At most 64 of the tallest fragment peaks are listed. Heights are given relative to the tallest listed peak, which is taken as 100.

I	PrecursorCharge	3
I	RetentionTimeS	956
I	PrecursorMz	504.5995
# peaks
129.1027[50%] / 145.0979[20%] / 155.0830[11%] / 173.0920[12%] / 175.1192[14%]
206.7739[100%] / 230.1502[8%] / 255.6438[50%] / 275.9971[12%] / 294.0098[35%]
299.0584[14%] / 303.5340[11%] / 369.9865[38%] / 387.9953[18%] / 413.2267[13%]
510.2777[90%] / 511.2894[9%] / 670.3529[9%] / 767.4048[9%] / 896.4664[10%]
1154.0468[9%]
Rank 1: ATDVTKESGIPHTR
Certainty: probable, 90%
Competing matches: none in contention
Modifications: none
Formula: C63H106N20O23
Calculated monoisotopic mass: 1510.7740 Da
Precursor error: +1.8 ppm
Matched intensity: 44%
Backbone bonds with an ion: 5 of 13
Observed mass: 1510.777 Da
Assignments:
| m/z | ion |
|---|---|
| 145.10 | a2 |
| 155.08 | b2-H2O |
| 173.09 | b2 |
| 175.12 | y1 |
| 230.15 | internal TK |
| 255.64 | y4++ |
| 413.23 | y3 |
| 510.28 | y4 |
| 670.35 | y12++ |
| 896.47 | y8 |

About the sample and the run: The sample was sourced from Pyrococcus furiosus. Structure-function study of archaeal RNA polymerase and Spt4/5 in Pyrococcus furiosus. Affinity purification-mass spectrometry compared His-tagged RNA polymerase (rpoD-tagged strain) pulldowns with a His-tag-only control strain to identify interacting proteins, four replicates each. Experimental condition: material: His-tag affinity eluate from cell lysate; genotype: His-tagged rpoD (RNA polymerase subunit D); treatment: pulldown bait: His-tagged RNA polymerase; time: 12 hours growth; medium: half-strength SME with yeast extract, peptone, pyruvate; setting: 95 °C, anaerobic. Proteins were subjected to digestion with trypsin. The spectra were recorded on Q Exactive HF.